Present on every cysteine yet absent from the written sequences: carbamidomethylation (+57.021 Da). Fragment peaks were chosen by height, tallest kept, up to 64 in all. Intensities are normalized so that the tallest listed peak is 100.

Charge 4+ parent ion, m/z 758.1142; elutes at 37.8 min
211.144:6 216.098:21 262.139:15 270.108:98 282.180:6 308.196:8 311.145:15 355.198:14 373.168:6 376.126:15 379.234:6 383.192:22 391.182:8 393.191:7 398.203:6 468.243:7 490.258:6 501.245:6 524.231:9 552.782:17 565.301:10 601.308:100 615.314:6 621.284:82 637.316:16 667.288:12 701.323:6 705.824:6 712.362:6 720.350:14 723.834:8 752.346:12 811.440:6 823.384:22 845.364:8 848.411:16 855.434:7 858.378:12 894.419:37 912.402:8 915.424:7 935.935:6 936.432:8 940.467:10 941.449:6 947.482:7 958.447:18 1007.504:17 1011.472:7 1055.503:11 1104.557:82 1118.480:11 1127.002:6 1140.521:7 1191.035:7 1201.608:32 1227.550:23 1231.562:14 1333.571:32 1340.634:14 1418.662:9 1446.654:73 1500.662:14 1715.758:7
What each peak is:
601.31	y11^2
270.11	internal PGD
1104.56	y10
1446.65	b12
894.42	y8
1333.57	b11
1201.61	y11
383.19	internal LPGD
823.38	y7
216.10	b2
552.78	y10^2
1007.50	y9
637.32	y5
376.13	b3
262.14	y2
752.35	y6
858.38	b15^2
667.29	b11^2
565.30	internal PPLAAD
1418.66	a12
723.83	b12^2
308.20	internal LPP
391.18	y3
468.24	internal PLAAD
1715.76	b15
373.17	y3-H2O
379.23	internal PPLA
615.31	internal PLAADF
282.18	internal PLA
211.14	internal LP
ID: SQCLSEVERDELPGDLPPLAADFVEDK - very strong
Chemical formula: C130H205N33O48S
Calculated mass: 3028.4335 Da
Mass error: -1.9 ppm
Matched intensity: 64%
Bond coverage: 14 of 26
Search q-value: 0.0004
Precursor neutral mass: 3028.428 Da

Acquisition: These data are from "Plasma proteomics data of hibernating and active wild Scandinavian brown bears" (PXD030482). Sampled organism(s): Ursus arctos arctos. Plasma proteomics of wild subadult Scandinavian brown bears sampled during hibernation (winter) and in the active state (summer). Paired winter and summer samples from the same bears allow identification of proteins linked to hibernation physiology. Sample details: material: blood plasma (EDTA); extract: 50K MWCO filter permeate. The peptides come from proteins digested with trypsin. Instrument: Q Exactive HF, HCD.